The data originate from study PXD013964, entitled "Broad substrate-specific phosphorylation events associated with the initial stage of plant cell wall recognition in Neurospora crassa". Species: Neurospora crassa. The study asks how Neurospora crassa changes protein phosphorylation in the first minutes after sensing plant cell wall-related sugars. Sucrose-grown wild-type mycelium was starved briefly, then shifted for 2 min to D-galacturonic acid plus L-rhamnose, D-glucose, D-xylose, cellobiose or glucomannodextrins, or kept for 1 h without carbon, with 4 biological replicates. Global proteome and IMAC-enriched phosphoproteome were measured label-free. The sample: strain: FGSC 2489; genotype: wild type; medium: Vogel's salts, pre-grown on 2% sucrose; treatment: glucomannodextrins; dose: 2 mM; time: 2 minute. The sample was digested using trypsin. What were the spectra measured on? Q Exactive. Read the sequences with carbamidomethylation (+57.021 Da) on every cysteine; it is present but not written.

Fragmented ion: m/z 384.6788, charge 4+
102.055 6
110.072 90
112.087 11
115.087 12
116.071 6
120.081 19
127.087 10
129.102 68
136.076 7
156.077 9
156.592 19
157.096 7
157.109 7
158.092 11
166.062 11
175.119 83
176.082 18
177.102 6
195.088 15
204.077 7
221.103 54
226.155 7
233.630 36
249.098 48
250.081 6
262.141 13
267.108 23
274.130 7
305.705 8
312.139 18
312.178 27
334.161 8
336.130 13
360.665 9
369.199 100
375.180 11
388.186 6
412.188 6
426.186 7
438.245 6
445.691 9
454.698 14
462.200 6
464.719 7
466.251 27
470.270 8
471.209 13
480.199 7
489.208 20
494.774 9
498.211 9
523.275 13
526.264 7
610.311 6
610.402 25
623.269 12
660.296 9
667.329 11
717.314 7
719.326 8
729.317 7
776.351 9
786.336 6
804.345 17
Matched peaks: 175.119 y1 +R | 312.178 y2 +H | 156.592 y2^2 | 369.199 y3 +G | 466.251 y4 +P | 233.630 y4^2 | 523.275 y5 +G | 262.141 y5^2 | 610.311 y6 +S | 667.329 y7 +G | 334.161 y7^2 | 526.264 y10^2 +RPM | 267.108 b2 +EH | 157.109 y1-H2O | 158.092 y1-NH3 | 249.098 b2-H2O | 336.130 b3-H2O | 623.269 b5-H2O | 312.139 b5-H2O^2 | 360.665 b6-H2O^2 | 426.186 b7-H2O^2 | 454.698 b8-H2O^2 | 498.211 b9-H2O^2 | 102.055 a1 | 195.088 int GH | 375.180 int SMR | 110.072 imm(H) | 112.087 imm(R-NH3)
Sequences that fit:
1) EHSMRPMGSGPGHR (confidence 0.99)
Calculated mass: 1534.6881 Da
Mass error: -1.3 ppm
Matched intensity: 60%
Source protein: ATP-dependent RNA helicase cyt-19, mitochondrial (cyt-19, Q1K8F7)
Residues: 575-588
Observed mass: 1534.686 Da
Stretches of unproven order: E1-H2, S3-M4, R5-M7